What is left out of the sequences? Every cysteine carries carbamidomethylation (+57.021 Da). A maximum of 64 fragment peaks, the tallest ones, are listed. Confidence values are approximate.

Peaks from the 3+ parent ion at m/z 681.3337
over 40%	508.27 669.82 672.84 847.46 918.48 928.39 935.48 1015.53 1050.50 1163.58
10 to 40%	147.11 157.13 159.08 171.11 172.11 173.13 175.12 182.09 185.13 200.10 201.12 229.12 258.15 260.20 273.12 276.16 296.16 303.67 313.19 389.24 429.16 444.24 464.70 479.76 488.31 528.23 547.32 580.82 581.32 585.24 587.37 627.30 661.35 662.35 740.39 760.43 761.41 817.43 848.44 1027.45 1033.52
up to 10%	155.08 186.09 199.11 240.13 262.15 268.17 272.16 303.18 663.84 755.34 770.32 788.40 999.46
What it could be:
- TGNAGFHQDVPTDDVVIEK: 0.99
Mods: none; Molecular formula: C88H136N24O32; Theoretical neutral mass: 2040.9752 Da; Error: +2.0 ppm; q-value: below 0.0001; Neutral mass: 2040.979 Da; Order taken from the database: T1-G2, A4-D9
Marked peaks:
- y1, 147.11
- y2, 276.16
- y3, 389.24
- y4, 488.31
- y5, 587.37
- y7, 817.43
- y8, 918.48
- y9, 1015.53
- y9++, 508.27
- b2, 159.08
- b3, 273.12
- b9, 928.39
- b9++, 464.70
- b10, 1027.45
- y2-H2O, 258.15
- a10, 999.46
- internal PTDDV, 528.23
- internal PTDDVV, 627.30

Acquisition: organism=Burkholderia sp. H5.7(2011). Recorded for this sample: strain: SRS-46; genome: SAMN08567954; material: cells; treatment: uranyl nitrate; dose: 1000 µM uranium; time: 1 day; medium: 4 M medium with 0.04% yeast extract. Digestion enzyme: trypsin. Measurements were performed with Q Exactive as the instrument.